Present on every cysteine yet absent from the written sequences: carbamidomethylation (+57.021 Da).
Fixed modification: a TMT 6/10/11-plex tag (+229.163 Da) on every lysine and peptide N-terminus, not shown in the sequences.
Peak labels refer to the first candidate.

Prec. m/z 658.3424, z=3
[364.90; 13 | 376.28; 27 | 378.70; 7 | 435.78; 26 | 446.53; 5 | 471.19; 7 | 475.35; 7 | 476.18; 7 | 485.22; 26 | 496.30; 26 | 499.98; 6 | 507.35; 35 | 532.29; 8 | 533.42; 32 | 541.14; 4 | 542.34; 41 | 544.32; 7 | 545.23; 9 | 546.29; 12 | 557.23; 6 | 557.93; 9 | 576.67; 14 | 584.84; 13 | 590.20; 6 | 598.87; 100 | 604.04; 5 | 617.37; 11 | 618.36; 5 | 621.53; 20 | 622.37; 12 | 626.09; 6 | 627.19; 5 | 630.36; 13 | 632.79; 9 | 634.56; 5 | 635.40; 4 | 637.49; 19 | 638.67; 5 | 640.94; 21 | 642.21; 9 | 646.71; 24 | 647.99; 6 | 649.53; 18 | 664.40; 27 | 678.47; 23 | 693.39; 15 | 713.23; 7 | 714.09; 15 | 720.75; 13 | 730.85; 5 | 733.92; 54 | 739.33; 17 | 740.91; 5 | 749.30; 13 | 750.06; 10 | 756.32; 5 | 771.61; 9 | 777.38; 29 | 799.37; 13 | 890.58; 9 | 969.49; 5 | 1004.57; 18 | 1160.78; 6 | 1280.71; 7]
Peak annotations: 533.42 (y5); 664.40 (y6); 777.38 (y7); 890.58 (y8); 1004.57 (y9); 739.33 (y13 2+); 496.30 (b2); 756.32 (b4); 378.70 (b4 2+); 435.78 (b5 2+); 969.49 (b6); 485.22 (b6 2+); 542.34 (b7 2+); 598.87 (b8 2+); 720.75 (b10 2+); 749.30 (b11 2+)
Best hit: EHPYNVNLIMGSVDR
Reliability: 0.99
Mods: only the fixed ones
Molecular formula: C83[13C]4H138N23[15N]O26S
Error: +0.7 ppm
Species: Paratrimastix pyriformis
Measured neutral mass: 1972.005 Da
Residues whose order the peaks leave open: E1-H2, P3-Y4, S12-R15

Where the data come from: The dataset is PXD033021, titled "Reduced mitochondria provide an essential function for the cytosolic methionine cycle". Organism(s): Paratrimastix pyriformis. Sample details: material: cells; tmt channels: differential centrifugation subcellular fractions (LOPIT). Cleaved with trypsin. Fragmentation was carried out by CID, with Orbitrap Fusion as the instrument. Low-resolution MS/MS; allow 0.5 m/z on fragment masses.